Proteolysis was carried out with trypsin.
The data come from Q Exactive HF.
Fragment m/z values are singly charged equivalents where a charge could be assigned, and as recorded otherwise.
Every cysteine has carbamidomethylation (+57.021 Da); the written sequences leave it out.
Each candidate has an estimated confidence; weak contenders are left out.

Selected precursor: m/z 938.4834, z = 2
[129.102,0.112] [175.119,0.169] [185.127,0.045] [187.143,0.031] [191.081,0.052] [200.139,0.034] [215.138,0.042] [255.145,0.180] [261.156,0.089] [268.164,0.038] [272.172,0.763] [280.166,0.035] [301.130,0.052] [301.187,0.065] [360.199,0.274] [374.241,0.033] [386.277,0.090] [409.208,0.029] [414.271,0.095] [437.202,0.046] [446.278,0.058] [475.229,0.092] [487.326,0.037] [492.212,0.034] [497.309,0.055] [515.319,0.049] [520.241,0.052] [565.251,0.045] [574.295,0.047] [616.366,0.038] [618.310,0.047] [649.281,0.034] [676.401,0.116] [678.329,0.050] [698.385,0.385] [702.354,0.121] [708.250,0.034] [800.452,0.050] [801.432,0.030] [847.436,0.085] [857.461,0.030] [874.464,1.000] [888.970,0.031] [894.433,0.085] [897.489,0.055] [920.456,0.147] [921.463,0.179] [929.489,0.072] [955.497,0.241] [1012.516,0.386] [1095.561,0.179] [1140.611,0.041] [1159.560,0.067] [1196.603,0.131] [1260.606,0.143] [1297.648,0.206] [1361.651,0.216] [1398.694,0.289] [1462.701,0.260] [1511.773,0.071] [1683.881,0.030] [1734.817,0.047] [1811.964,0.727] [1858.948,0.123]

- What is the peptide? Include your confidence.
  - KATITTTM(ox)GPGVQVDANR (prob. 99%)

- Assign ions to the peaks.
  175.119	y1
360.199	y3
475.229	y4
574.295	y5
702.354	y6
955.497	y9
1012.516	y10
1159.560	y11
1260.606	y12
1361.651	y13
1462.701	y14
200.139	b2
301.187	b3
414.271	b4
515.319	b5
616.366	b6
1095.561	y11-CH4SO
1196.603	y12-CH4SO
1297.648	y13-CH4SO
1398.694	y14-CH4SO
1511.773	y15-CH4SO
497.309	b5-H2O
800.452	b8-CH4SO
386.277	a4
487.326	a5

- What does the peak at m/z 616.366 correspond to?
  The signal at m/z 616.366 is annotated b6: the first 6 residues (KATITT), charge 1+.

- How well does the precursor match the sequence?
  +0.1 ppm, based on a calculated m/z of 938.4833.

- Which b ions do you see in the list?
  b2, b3, b4, b5 and b6.

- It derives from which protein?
  Large ribosomal subunit protein uL1 (rplA, A0ABY3Z420), residues 210 to 227.